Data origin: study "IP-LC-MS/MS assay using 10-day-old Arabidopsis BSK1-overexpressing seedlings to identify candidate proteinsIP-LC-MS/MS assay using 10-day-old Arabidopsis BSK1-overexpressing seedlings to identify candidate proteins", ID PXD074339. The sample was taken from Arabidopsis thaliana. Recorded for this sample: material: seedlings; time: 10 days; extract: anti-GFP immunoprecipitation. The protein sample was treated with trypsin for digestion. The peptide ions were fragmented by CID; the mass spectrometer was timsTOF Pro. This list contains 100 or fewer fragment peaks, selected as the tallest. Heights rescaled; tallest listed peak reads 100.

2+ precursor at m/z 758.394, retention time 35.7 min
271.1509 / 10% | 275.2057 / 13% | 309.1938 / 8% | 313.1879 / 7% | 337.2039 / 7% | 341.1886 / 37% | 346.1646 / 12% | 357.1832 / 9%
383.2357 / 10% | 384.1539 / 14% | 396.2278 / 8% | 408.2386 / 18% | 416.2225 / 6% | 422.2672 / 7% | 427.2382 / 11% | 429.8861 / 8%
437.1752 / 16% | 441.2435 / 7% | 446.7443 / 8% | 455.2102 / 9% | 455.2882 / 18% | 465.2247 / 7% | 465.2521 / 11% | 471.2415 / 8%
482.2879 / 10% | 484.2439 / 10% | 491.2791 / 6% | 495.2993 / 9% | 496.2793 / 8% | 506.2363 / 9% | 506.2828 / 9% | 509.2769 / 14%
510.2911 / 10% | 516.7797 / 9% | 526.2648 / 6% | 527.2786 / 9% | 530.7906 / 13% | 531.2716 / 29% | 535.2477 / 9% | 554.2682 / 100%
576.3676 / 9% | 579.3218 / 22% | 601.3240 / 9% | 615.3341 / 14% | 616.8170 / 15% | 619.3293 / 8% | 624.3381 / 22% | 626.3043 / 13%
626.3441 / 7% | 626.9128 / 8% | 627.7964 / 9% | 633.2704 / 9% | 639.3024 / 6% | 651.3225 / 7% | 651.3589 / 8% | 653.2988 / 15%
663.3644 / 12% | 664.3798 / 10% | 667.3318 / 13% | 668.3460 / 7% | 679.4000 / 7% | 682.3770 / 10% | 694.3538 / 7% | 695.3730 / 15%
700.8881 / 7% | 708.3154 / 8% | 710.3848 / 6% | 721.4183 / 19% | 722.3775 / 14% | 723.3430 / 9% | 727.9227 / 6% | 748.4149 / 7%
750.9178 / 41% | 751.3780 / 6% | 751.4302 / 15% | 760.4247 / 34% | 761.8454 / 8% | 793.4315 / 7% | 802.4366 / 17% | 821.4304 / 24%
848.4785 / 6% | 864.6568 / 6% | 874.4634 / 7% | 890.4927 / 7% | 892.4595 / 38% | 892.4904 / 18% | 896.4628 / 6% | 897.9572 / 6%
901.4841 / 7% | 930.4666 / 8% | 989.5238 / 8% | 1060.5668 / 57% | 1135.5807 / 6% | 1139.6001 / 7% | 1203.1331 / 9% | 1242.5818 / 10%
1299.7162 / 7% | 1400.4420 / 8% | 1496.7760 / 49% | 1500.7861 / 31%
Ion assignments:
| m/z | ion |
|---|---|
| 527.2786 | y6 |
| 624.3381 | y7 |
| 695.3730 | y8 |
| 384.1539 | b5 |
| 554.2682 | b7 |
| 651.3225 | b8 |
| 821.4304 | b10 |
| 892.4595 | b11 |
| 989.5238 | b12 |
| 1060.5668 | b13 |
| 341.1886 | y4-18 |
| 509.2769 | y6-18 |
| 748.4149 | y9-18 |
| 874.4634 | b11-18 |
| 1139.6001 | b14-18 |
| 526.2648 | a7 |
| 793.4315 | a10 |
Likeliest peptide: GPGGDVAPVAAPAPAATP (good)
PTMs: none | Formula: C67H106N18O22 | Calculated mass: 1514.7729 Da | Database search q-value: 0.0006 | Order not shown by the fragments: G1-D5, V6-A7, V9-A10, P14-P18